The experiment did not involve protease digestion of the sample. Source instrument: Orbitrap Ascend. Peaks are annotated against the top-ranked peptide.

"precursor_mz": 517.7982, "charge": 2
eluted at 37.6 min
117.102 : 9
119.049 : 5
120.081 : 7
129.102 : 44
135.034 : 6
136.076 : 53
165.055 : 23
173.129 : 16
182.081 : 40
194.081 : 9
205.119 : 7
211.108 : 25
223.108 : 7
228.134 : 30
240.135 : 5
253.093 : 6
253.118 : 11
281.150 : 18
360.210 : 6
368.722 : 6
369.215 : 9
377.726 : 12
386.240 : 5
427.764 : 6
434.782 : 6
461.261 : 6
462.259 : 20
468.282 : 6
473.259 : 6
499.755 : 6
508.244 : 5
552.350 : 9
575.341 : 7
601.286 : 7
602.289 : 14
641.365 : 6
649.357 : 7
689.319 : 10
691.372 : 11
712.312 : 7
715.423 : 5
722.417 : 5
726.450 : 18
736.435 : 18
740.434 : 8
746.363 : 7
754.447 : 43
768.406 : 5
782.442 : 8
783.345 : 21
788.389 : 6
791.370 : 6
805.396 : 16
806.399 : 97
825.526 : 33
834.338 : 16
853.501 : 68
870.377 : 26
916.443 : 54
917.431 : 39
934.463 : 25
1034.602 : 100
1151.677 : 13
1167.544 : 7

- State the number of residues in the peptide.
  9 amino acid residues.

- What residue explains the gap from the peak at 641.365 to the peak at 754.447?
  The interval measures 113.082 and matches leucine or isoleucine (L/I), residue mass 113.084.

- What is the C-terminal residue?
  The residue is tyrosine (Y).

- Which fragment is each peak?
  Y immonium at 136.08 | y(1) at 182.08 | y(2) at 281.15 | b(7)-H2O^2+ at 368.72 | b(3)-NH3 at 369.22 | b(7)^2+ at 377.73 | b(3) at 386.24 | int PGTLV at 468.28 | b(6) at 641.37 | y(6) at 649.36 | a(7) at 726.45 | b(7)-H2O at 736.44 | b(7) at 754.45

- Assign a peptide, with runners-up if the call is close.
  KKEPGTLVY (confidence 0.99)